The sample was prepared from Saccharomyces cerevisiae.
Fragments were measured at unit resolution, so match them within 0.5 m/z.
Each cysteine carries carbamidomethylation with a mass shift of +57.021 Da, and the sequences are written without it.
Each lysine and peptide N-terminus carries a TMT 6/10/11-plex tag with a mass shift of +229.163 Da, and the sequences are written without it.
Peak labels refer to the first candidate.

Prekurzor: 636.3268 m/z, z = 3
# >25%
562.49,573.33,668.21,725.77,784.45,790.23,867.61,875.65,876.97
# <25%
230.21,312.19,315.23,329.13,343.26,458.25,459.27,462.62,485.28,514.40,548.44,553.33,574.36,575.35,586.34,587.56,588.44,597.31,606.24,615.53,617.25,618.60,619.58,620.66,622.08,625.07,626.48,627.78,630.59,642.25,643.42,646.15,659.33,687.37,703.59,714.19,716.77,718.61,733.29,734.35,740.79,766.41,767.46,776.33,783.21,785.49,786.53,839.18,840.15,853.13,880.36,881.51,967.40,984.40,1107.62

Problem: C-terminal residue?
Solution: R, that is, arginine.

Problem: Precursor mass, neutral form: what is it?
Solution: 1905.959 Da, found by subtracting 1.00728 from the m/z and multiplying the difference by 3.

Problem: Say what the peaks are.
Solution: 329.13: y3 +PGR, 485.28: y5 +GV, 586.34: y6 +T, 687.37: y7 +T, 784.45: y8 +P, 668.21: y12++, 725.77: y13++ +D, 783.21: y14++ +D, 343.26: b1 +I, 458.25: b2 +D, 573.33: b3 +D, 733.29: b4 +C, 880.36: b5 +F, 967.40: b6 +S, 562.49: b7++ +R, 740.79: b11++, 790.23: b12++ +V, 312.19: y3-NH3, 766.41: y8-H2O, 630.59: p-H2O+++, 459.27: b2 13C, 574.36: b3 13C, 734.35: b4 13C, 785.49: y8 13C

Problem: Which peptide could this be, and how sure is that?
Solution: IDDCFSRPTTGVPGR
ID confidence: near certain

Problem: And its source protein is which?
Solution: Serine palmitoyltransferase 2 (LCB2, P40970), residues 118 to 132.

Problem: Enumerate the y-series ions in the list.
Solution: y3, y5, y6, y7, y8, y12, y13 and y14.

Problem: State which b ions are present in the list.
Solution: b1, b2, b3, b4, b5, b6, b7, b11 and b12.